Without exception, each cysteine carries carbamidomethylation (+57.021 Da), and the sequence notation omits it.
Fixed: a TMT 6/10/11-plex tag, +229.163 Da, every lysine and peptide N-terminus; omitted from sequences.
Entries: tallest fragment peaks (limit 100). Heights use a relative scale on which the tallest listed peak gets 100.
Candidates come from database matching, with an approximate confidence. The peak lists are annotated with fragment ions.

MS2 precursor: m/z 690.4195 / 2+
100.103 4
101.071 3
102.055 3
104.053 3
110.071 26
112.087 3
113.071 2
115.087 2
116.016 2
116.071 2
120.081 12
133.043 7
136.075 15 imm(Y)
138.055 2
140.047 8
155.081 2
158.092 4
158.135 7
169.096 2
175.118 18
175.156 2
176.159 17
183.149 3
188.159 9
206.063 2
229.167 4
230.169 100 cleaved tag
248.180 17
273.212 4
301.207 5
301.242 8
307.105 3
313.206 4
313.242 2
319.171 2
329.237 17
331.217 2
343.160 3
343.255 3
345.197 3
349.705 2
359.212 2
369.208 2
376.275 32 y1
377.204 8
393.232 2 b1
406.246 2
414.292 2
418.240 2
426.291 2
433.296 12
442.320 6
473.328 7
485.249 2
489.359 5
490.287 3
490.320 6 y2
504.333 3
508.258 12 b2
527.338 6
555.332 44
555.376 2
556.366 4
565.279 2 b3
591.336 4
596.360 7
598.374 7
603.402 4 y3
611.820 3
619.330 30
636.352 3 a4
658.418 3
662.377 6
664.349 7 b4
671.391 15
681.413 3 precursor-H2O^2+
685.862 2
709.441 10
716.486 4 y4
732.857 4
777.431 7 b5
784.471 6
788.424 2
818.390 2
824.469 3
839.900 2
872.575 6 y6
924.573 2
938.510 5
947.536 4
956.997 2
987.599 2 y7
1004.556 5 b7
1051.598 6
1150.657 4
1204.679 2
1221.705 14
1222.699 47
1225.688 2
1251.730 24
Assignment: YDGVLLNK
Confidence in the match: 90%
Mods: only the fixed ones
Molecular formula: C58[13C]8H108N12[15N]2O17
Matched intensity: 28%
Bonds covered: 7 of 7
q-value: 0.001
From protein: Large ribosomal subunit protein uL5 (NEMVEDRAFT_v1g193684, A7SUJ1)
Organism: Nematostella vectensis
Measured neutral mass: 1378.824 Da
Order not shown by the fragments: none

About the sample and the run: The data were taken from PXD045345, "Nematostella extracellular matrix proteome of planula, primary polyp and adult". Sample source (organism): Nematostella vectensis. Sample details: material: decellularized mesoglea (extracellular matrix). Proteins were subjected to digestion with trypsin. Instrument used: Q Exactive.